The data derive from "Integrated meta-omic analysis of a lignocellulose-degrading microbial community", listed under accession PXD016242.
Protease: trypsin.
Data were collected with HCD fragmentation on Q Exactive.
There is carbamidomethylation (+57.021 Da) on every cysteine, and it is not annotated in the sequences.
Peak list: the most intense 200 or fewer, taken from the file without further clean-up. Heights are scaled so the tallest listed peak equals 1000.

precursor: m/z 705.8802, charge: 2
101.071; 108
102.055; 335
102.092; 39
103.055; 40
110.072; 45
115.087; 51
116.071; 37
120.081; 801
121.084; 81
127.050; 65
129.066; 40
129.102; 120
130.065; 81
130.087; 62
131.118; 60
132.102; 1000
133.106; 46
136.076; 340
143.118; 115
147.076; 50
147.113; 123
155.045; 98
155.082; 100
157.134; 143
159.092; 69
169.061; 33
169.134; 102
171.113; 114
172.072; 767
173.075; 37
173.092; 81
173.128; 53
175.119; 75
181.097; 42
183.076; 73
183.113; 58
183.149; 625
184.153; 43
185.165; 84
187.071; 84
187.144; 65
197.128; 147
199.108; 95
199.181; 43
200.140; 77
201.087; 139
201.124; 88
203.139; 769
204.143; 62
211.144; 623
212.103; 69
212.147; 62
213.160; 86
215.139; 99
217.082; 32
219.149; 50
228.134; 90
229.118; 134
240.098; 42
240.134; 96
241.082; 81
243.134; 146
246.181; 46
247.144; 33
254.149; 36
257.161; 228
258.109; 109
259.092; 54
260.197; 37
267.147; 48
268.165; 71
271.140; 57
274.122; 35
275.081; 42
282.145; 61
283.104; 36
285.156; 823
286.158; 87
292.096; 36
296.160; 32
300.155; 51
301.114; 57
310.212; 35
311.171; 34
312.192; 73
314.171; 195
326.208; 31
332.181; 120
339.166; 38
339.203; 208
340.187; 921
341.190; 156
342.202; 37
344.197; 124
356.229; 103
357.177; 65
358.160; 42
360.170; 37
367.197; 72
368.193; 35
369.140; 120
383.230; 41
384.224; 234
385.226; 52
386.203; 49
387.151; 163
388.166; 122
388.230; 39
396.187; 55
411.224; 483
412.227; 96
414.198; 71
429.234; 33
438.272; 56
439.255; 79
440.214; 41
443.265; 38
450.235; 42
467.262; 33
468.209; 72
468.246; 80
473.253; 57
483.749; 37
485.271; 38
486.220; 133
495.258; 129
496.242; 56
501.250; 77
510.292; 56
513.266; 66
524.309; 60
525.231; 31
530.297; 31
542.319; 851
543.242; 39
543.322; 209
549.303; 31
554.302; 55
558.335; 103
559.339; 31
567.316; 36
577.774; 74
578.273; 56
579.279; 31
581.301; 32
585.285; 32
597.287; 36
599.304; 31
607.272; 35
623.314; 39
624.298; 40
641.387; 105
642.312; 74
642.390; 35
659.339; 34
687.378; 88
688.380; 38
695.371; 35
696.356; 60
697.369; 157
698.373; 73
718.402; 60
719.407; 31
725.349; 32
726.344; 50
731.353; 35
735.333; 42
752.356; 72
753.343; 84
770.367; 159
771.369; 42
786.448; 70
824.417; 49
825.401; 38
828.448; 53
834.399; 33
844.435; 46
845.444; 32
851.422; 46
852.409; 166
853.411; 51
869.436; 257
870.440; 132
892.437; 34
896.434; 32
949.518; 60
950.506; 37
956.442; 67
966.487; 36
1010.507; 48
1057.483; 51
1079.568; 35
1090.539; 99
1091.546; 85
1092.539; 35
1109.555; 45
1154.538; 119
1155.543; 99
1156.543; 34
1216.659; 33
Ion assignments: imm(Q) 101.07, imm(E) 102.06, y1+ 132.10, y1+ iso1 133.11, b2-NH3+ 155.05, b2+ 172.07, b2+ iso1 173.08, y2+ 203.14, y2+ iso1 204.14, a3+ 257.16, b3-H2O+ 267.15, b3+ 285.16, b3+ iso1 286.16, internal VPL 310.21, y3-H2O+ 314.17, y3+ 332.18, internal EQV-H2O 339.17, internal PLE 340.19, internal PLE iso1 341.19, internal LVE 342.20, a4+ 356.23, internal EQV 357.18, internal VEE 358.16, b4-NH3+ 367.20, internal EEQ-H2O 369.14, b4+ 384.22, b4+ iso1 385.23, internal EEQ 387.15, internal PLEA 411.22, internal PLEA iso1 412.23, internal QVPL 438.27, internal VPLE 439.26, a5+ 485.27, internal VEEQ 486.22, b5-H2O+ 495.26, b5-NH3+ 496.24, b5+ 513.27, y5-H2O+ 524.31, y5+ 542.32, y5+ iso1 543.32, b6-H2O+ 624.30, y6+ 641.39, b6+ 642.31, y6+ iso1 642.39, prec-NH3++ 697.37, b7-H2O+ 752.36, b7-NH3+ 753.34, b7+ 770.37, b7+ iso1 771.37, b8-H2O+ 851.42, b8-NH3+ 852.41, b8-NH3+ iso1 853.41, b8+ 869.44, b8+ iso1 870.44, b9+ 966.49, y9-NH3+ 1010.51, b10+ 1079.57
Hits:
  GNLVEEQVPLEAL, almost certain, 99%
Mods: none | Theoretical neutral mass: 1409.7402 Da | Precursor error: +4.0 ppm | Explained intensity: 49% | Backbone bonds with an ion: 11 of 12 | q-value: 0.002 | Specificity: one end was not made by the enzyme | Stretches of unproven order: G1-N2